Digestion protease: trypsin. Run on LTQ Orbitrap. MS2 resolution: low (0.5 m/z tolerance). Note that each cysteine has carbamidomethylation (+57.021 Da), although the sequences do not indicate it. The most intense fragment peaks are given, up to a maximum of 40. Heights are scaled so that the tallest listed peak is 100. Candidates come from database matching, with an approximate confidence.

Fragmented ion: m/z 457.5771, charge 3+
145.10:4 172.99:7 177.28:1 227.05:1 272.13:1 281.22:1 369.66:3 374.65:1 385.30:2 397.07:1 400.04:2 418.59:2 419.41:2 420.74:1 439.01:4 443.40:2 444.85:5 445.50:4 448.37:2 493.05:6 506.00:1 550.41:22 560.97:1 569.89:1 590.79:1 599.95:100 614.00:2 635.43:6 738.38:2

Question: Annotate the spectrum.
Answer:
738.38	y7
369.66	y7^2
419.41	y8^2
493.05	y9^2
550.41	y10^2
599.95	y11^2
635.43	y12^2
172.99	b2
145.10	a2

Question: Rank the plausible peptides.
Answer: TAVDFVASHPQAK, probability 0.99

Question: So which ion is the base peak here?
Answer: The peak at m/z 599.95 is y11^2: the last 11 residues (VDFVASHPQAK), charge 2+.

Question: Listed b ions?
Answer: b2.

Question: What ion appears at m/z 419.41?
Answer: m/z 419.41 is labelled y8^2, which refers to the last 8 residues (VASHPQAK), charge 2+.